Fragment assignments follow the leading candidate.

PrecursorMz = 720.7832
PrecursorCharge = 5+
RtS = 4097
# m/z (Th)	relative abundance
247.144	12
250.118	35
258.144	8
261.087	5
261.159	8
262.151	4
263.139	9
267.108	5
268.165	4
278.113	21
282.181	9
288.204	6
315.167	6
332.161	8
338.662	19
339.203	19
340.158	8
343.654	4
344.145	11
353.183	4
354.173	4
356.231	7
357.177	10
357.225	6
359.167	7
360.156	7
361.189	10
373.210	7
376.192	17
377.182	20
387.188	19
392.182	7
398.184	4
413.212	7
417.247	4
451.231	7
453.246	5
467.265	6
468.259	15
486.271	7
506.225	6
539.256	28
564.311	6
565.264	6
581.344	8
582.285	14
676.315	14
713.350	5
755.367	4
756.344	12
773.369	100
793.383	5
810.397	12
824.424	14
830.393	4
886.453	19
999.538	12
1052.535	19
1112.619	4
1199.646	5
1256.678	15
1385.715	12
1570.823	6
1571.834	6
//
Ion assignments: 262.151: y2 | 376.192: y3 | 539.256: y4 | 676.315: y5 | 338.662: y5²⁺ | 773.369: y6 | 387.188: y6²⁺ | 886.453: y7 | 999.538: y8 | 1112.619: y9 | 1199.646: y10 | 1256.678: y11 | 1385.715: y12 | 1570.823: y13 | 468.259: b4 | 581.344: b5 | 824.424: b7 | 1052.535: b9 | 359.167: y3-NH3 | 756.344: y6-NH3 | 451.231: b4-NH3 | 564.311: b5-NH3 | 247.144: internal-FV | 250.118: internal-NY-CO | 258.144: internal-GSL | 261.159: internal-IF | 263.139: internal-YV | 278.113: internal-NY | 315.167: internal-K(+57.02)E | 339.203: internal-PQL | 344.145: internal-DLD | 357.177: internal-LQD | 361.189: internal-FVN | 377.182: internal-VNY | 392.182: internal-YVE | 398.184: internal-PHY | 453.246: internal-NPQL | 506.225: internal-NYVE | 582.285: internal-PQLQD | 1571.834: y13 M+1
What it could be: {"KNPQLQDLDIFVNYVEIK(+57.02)EGSLLLPHYNSR": 0.80}

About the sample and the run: The proteins were cleaved with trypsin. Ions fragmented via HCD.